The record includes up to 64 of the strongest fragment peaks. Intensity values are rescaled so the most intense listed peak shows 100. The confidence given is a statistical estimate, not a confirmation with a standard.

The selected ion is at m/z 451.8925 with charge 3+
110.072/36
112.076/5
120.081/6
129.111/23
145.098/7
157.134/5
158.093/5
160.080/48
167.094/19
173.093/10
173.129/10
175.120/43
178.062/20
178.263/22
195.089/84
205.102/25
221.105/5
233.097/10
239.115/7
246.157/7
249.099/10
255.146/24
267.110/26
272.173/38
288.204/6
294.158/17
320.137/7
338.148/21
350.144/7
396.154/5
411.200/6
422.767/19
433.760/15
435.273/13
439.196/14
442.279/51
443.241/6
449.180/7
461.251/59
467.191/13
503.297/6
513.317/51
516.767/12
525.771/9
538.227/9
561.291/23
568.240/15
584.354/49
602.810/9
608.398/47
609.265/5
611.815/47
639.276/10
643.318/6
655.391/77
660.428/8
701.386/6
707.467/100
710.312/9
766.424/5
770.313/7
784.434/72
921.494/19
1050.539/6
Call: MTAEHEAAAGLPR
P(correct): 99%
Other candidates: none found
Modified residues: none | Precursor error: +3.7 ppm | Intensity explained: 59% | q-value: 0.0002 | Protein: Hypothetical conserved membrane protein (RHE_CH01320, Q2KAL1) | Residues: 232-244 | Taxon: Rhizobium etli | Measured neutral mass: 1352.656 Da
Fragment annotation:
immonium H: 110.072
internal TA-CO: 145.098
y1-NH3: 158.093
internal TA: 173.093
y1: 175.120
a2: 205.102
b2: 233.097
internal EH-CO: 239.115
internal EH-H2O: 249.099
y2-NH3: 255.146
internal EH: 267.110
y2: 272.173
internal AEH-H2O: 320.137
internal AEH: 338.148
b6²⁺: 350.144
internal EHE: 396.154
internal TAEH: 439.196
y4: 442.279
y9²⁺: 461.251
internal AEHE: 467.191
y5: 513.317
y10-H2O²⁺: 516.767
y10²⁺: 525.771
y11²⁺: 561.291
y6: 584.354
y12-H2O²⁺: 602.810
y12²⁺: 611.815
y7: 655.391
y8-H2O: 766.424
b7: 770.313
y8: 784.434
y9: 921.494
y10: 1050.539

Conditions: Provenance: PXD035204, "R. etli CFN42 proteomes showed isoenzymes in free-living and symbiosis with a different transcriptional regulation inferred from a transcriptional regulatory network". Organism: Rhizobium etli CFN 42. Sample details: strain: CFN42; material: bacteroids from root nodules; setting: symbiosis with Phaseolus vulgaris; time: 18 days post-inoculation. Cleaved with trypsin. How were the spectra acquired? On LTQ, using HCD.